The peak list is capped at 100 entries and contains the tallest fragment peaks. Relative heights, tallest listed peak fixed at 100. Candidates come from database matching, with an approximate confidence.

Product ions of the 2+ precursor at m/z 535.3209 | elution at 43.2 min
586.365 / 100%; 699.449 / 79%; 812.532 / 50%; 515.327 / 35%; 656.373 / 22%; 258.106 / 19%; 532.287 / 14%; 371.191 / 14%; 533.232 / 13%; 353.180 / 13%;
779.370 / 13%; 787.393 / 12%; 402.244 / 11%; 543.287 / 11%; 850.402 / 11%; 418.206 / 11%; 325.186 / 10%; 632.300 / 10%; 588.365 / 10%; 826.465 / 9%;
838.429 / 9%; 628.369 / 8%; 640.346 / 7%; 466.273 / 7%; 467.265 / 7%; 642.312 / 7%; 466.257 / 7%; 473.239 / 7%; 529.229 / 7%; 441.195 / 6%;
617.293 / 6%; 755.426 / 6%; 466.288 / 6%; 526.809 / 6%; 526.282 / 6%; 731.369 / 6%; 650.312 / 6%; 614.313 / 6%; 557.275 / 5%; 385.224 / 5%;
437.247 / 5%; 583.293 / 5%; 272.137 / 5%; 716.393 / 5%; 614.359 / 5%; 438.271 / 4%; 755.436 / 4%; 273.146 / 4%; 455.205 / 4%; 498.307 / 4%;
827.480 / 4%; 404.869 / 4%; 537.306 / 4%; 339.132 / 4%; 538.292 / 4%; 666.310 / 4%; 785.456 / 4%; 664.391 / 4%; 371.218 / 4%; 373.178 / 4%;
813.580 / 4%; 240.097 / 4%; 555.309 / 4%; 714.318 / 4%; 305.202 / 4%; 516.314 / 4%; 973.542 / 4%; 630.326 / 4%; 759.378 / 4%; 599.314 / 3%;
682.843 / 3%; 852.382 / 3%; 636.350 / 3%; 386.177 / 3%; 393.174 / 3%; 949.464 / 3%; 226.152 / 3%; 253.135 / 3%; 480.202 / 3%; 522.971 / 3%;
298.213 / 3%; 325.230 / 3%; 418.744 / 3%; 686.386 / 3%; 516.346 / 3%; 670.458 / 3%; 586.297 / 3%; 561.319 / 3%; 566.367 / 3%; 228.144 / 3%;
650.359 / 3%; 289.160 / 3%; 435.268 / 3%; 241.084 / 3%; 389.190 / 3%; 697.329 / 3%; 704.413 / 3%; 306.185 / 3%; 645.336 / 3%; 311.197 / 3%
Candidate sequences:
#1 EQIIALINR: 0.99
Modified residues: none
Intensity explained: 44%
Cleavages seen: 6 of 8
Neutral mass: 1068.627 Da
Ion assignments: b2-H2O (240.097), b2-NH3 (241.084), b2 (258.106), y2-NH3 (272.137), y2 (289.160), IIA internal (298.213), b3-H2O (353.180), b3 (371.191), y3 (402.244), y4-NH3 (498.307), y4 (515.327), parent-NH3++ (526.809), b5-H2O (537.306), b5 (555.309), y5 (586.365), y6 (699.449), y7 (812.532)

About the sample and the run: The analysed material came from Phocaeicola dorei CL02T00C15. Sample conditions: strain: CL02T00C15; medium: SAB+ broth. Cleavage enzyme: trypsin. Mass spectrometer used: timsTOF Pro.